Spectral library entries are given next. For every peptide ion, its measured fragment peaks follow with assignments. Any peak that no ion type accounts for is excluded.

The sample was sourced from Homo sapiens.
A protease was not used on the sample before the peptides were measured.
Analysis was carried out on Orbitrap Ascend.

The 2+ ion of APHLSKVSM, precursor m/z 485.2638
110.071 7.2 imm. H
141.102 3.1 a2
150.059 4.3 y1
237.090 12.2 y2
288.146 3.7 b3-H2O
306.156 4.7 b3
551.286 9.5 y5
664.370 11.5 y6
715.426 5.1 b7-H2O
733.433 3.3 b7
783.418 3.2 y7-H2O
801.430 100.0 y7
898.482 22.3 y8
969.521 23.4 precursor
Est. probability: 98%

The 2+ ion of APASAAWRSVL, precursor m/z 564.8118
132.102 4.2 y1
141.102 29.3 a2
169.097 17.0 b2
240.134 10.6 b3
256.130 6.6 internal PAS
309.156 7.0 b4-H2O
327.167 8.8 b4
380.194 5.4 b5-H2O
398.204 4.3 b5
474.304 5.2 y4
490.259 5.1 b10-H2O++
499.269 5.0 b10++
520.288 4.9 y10-H2O++
660.383 22.8 y5
731.419 39.7 y6
802.456 29.2 y7
889.490 81.7 y8
960.526 100.0 y9
1057.573 78.8 y10
1128.613 71.2 precursor
Est. probability: 99%